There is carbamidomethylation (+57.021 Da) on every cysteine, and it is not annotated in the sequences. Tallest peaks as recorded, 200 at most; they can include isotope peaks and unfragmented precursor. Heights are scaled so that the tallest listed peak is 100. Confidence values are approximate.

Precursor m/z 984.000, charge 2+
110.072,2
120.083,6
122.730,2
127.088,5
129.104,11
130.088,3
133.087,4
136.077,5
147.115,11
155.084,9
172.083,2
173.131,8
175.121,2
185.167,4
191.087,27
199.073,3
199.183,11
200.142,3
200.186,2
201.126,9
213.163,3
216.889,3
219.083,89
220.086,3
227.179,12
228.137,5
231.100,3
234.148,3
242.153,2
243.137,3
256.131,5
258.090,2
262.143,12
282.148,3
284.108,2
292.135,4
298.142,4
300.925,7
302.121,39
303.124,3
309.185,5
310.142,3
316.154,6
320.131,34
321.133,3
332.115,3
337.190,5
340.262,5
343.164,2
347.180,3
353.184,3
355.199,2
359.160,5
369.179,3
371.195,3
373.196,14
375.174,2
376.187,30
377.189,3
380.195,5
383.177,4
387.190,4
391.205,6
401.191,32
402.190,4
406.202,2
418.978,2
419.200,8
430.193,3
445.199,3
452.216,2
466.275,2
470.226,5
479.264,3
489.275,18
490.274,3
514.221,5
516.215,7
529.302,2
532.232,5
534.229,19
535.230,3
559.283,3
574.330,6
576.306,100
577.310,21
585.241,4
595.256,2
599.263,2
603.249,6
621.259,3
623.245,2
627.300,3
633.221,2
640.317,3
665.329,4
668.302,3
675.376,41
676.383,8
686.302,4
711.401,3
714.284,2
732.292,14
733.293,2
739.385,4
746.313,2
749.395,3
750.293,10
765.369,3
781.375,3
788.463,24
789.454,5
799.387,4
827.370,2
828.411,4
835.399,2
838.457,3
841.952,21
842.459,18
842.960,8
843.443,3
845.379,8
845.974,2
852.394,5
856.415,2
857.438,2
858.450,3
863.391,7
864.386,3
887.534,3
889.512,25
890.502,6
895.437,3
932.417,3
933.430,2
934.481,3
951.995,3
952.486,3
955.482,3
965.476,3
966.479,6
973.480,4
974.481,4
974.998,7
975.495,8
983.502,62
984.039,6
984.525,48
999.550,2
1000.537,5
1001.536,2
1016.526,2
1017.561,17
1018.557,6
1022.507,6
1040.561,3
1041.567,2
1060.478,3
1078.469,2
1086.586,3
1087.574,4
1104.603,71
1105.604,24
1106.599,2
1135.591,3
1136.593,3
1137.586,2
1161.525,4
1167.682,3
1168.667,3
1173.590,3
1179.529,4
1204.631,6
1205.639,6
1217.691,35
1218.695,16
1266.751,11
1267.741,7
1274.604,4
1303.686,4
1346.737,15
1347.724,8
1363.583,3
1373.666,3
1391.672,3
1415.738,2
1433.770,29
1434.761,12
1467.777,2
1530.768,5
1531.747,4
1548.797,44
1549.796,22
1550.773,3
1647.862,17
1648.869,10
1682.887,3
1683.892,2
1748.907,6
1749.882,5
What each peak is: [(147.115, "y1 +K"), (262.143, "y2 +D"), (376.187, "y3 +N"), (489.275, "y4 +L"), (576.306, "y5 +S"), (675.376, "y6 +V"), (788.463, "y7 +L"), (889.512, "y8 +T"), (1017.561, "y9 +Q"), (1104.603, "y10 +S"), (1217.691, "y11 +I"), (1346.737, "y12 +E"), (1433.770, "y13 +S"), (1548.797, "y14 +D"), (1647.862, "y15 +V"), (1748.907, "y16 +T"), (219.083, "b2 +M[+15.9949]A"), (320.131, "b3 +T"), (419.200, "b4 +V"), (534.229, "b5 +D"), (621.259, "b6 +S"), (863.391, "b8 +EI"), (1179.529, "b11 +SQT"), (129.104, "y1-H2O"), (130.088, "y1-NH3"), (359.160, "y3-NH3"), (559.283, "y5-NH3"), (999.550, "y9-H2O"), (1000.537, "y9-NH3"), (1086.586, "y10-H2O"), (1087.574, "y10-NH3"), (155.084, "b2-CH4SO"), (256.131, "b3-CH4SO"), (302.121, "b3-H2O"), (401.191, "b4-H2O"), (516.215, "b5-H2O"), (603.249, "b6-H2O"), (732.292, "b7-H2O"), (845.379, "b8-H2O"), (932.417, "b9-H2O"), (1060.478, "b10-H2O"), (1161.525, "b11-H2O"), (1274.604, "b12-H2O"), (1373.666, "b13-H2O"), (191.087, "a2"), (292.135, "a3"), (391.205, "a4"), (835.399, "a8"), (951.995, "precursor-CH4SO(2+)"), (974.998, "precursor-H2O(2+)"), (173.131, "internal-TV-CO"), (185.167, "internal-LV-CO"), (200.142, "internal-LN-CO"), (201.126, "internal-TV"), (213.163, "internal-LV"), (228.137, "internal-LN"), (243.137, "internal-EI"), (298.142, "internal-TVD-H2O"), (316.154, "internal-TVD"), (332.115, "internal-DSE"), (343.164, "internal-LND"), (387.190, "internal-ATVD"), (445.199, "internal-DSEI"), (220.086, "b2 isotope"), (303.124, "b3-H2O isotope"), (321.133, "b3 isotope"), (377.189, "y3 isotope"), (402.190, "b4-H2O isotope"), (490.274, "y4 isotope"), (535.230, "b5 isotope"), (577.310, "y5 isotope"), (676.383, "y6 isotope"), (733.293, "b7-H2O isotope"), (975.495, "precursor-H2O(2+) isotope"), (1001.536, "y9-NH3 isotope"), (1018.557, "y9 isotope"), (1105.604, "y10 isotope"), (1106.599, "y10 2nd isotope"), (1218.695, "y11 isotope"), (1434.761, "y13 isotope"), (1549.796, "y14 isotope"), (1648.869, "y15 isotope")]
ID: M[+15.9949]ATVDSEISQTLVSLNDK
Probability correct: 0.99
Other contenders: -
PTMs: oxidation on M1
Theoretical neutral mass: 1965.9565 Da
Bond coverage: 16 of 17
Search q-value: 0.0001
Protein's organism: Carnobacterium maltaromaticum
Measured neutral mass: 1965.985 Da

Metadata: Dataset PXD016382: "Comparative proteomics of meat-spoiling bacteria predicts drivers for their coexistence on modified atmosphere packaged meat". The sample: material: bacterial cells; medium: meat simulation medium; time: exponential growth phase. Proteolysis: trypsin. The spectra come from Q Exactive HF-X, and fragmentation was by HCD.